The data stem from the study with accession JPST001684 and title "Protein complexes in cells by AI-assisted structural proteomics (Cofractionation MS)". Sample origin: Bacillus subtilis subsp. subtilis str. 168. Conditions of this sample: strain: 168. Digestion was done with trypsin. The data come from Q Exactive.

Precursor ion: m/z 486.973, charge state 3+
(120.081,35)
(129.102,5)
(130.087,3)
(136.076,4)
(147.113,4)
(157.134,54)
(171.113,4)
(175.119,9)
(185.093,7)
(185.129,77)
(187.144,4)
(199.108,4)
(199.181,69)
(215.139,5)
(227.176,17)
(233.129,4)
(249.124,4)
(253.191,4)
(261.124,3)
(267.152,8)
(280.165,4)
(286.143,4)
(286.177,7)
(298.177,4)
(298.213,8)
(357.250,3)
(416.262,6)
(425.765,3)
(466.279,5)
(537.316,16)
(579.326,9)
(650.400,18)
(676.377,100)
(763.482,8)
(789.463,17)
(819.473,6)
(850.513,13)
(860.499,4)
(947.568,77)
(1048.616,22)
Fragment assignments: 147.11 is y1, 466.28 is y3, 537.32 is y4, 650.40 is y5, 763.48 is y6, 850.51 is y7, 425.77 is y7^2, 947.57 is y8, 1048.62 is y9, 227.18 is b2, 298.21 is b3, 129.10 is y1-H2O, 130.09 is y1-NH3, 199.18 is a2, 157.13 is int. IA-CO, 171.11 is int. TP-CO, 185.09 is int. PS, 185.13 is int. IA, 187.14 is int. IT-CO, 199.11 is int. TP, 215.14 is int. IT, 280.17 is int. PSI-H2O, 286.18 is int. AIT, 298.18 is int. PSI, 136.08 is imm(Y)
Possible sequences:
* LIAITPSIIAYRK - secure
Modifications: none
Elemental formula: C69H119N17O17
Calculated mass: 1457.8970 Da
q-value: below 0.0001
Source protein: Citrate synthase 1 (citA, P39119)
Protein positions: 118-130
Neutral mass: 1457.897 Da
Order not fixed by the main ion series: Y11-R12